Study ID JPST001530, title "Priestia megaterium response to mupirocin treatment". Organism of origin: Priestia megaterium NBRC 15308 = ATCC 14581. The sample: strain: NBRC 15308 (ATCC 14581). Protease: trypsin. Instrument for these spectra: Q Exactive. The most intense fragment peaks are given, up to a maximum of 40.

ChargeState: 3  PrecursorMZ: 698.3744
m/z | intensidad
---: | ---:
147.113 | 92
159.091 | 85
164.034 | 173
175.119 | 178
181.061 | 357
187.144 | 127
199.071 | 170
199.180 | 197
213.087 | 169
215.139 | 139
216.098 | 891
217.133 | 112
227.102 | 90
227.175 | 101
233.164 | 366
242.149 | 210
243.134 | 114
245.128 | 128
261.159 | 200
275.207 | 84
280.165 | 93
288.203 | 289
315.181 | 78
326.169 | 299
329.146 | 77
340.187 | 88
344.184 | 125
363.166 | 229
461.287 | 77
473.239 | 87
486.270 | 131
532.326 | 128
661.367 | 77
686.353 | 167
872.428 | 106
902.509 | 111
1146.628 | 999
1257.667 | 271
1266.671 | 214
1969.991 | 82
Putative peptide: SQFIETLQPFLQEAWKK (almost certain, 99%)
Modified residues: none; Elemental formula: C99H149N23O27; Calculated mass: 2092.0993 Da; Precursor mass error: +1.0 ppm; Share of listed intensity explained: 71%; Bonds covered: 9 of 16; From protein: DEAD/DEAH box helicase family protein (BG04_2634, A0A0B6AKU8); Taxon: Priestia megaterium; Precursor neutral mass: 2092.101 Da; Order not fixed by the main ion series: S1-Q2, I4-Q8, P9-F10, L11-Q12
Labelled peaks: y1 147.113; Imm-W 159.091; int TL-CO 187.144; b2-NH3 199.071; int TL 215.139; b2 216.098; int PF-CO 217.133; int FI-CO 233.164; int LQ 242.149; int IE 243.134; int PF 245.128; int FI 261.159; y2 275.207; int WK 315.181; int IET-H2O 326.169; int QEA 329.146; int IET 344.184; b3 363.166; y3 461.287; int LQPF 486.270; y4 532.326; y5 661.367; int PFLQEA 686.353; y7 902.509; y9 1146.628; y10-NH3 1257.667